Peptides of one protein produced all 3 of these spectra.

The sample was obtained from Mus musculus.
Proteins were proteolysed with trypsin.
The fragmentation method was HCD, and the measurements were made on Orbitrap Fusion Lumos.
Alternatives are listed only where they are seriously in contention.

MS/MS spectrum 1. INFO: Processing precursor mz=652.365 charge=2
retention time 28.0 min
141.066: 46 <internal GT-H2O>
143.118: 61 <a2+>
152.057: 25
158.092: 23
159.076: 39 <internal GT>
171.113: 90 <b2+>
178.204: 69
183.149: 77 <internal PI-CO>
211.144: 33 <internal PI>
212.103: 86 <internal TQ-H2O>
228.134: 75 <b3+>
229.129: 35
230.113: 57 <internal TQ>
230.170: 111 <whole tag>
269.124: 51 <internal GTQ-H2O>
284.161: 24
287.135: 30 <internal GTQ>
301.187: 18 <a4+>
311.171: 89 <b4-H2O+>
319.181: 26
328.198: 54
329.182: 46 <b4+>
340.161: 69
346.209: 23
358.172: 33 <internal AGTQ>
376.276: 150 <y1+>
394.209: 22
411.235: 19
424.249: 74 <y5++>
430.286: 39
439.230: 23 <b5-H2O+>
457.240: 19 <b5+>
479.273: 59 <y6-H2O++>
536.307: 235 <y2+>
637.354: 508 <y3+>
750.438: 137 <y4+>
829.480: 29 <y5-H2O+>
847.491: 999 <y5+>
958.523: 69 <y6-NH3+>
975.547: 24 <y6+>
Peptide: VAGTQPITC(+57.02)K(+229.16) (prob. 0.99)

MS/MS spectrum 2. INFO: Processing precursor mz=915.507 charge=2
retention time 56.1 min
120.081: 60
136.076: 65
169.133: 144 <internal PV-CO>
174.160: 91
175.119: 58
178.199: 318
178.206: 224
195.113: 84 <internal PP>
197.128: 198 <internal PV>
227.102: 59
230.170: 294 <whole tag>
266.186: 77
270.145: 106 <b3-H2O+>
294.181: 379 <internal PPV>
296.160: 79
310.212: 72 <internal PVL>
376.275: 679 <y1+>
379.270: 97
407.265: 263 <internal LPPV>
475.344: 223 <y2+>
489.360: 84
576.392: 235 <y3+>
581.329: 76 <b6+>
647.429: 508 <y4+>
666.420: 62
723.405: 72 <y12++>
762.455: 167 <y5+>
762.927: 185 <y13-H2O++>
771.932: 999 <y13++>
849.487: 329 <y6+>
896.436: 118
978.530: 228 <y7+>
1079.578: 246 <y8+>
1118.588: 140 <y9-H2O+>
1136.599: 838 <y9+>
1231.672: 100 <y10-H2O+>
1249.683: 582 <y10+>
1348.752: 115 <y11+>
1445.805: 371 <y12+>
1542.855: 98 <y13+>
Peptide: SSLPPVLGTESDATVK(+229.16) (prob. 0.99)

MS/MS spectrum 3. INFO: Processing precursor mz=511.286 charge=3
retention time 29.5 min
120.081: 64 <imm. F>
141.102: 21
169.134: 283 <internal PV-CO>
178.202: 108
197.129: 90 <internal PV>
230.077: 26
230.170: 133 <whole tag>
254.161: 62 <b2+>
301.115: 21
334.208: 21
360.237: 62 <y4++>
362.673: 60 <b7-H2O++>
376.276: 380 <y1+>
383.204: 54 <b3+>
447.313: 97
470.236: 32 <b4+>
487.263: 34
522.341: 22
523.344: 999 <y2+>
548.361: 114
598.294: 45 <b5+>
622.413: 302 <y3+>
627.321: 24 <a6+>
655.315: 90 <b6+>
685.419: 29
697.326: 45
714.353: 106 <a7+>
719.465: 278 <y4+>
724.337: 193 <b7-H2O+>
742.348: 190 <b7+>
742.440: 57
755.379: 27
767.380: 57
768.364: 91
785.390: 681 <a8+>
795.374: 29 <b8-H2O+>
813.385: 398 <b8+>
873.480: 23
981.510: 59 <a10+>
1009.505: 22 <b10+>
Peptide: RPESQGSAPVFK(+229.16) (prob. 0.99)

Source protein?
Myosin light chain kinase, smooth muscle (Mylk, Q6PDN3).